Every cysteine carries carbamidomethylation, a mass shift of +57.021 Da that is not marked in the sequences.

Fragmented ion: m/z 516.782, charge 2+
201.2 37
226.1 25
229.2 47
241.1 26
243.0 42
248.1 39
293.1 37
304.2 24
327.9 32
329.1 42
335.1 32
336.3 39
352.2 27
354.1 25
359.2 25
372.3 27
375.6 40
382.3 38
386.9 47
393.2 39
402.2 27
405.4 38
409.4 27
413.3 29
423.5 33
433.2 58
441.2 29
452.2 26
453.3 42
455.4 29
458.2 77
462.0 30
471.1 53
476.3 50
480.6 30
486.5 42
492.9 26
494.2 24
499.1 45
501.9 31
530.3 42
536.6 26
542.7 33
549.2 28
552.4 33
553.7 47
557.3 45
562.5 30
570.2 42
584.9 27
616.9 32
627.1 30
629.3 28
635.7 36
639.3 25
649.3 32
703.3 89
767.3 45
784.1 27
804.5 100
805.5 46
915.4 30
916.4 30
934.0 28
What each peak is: y2+ = 248.1 | y4+ = 476.3 | y6+ = 703.3 | y6++ = 352.2 | y7+ = 804.5 | b2+ = 229.2 | b5+ = 557.3 | a2+ = 201.2 | y7+ iso1 = 805.5
Peptide call: VETNIEVTK, confident
Mods: none
Calculated monoisotopic mass: 1031.5499 Da
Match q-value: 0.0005
From protein: Transaldolase (tal, Q118F4)

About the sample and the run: The origin of the sample is Trichodesmium erythraeum IMS101. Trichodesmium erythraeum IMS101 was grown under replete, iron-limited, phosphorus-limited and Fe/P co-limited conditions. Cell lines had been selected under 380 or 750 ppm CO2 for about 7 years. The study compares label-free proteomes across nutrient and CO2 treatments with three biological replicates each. Experimental condition: strain: IMS101. The proteins had been digested by trypsin. Spectra were acquired on Orbitrap Fusion. MS2 resolution: low (0.5 m/z tolerance).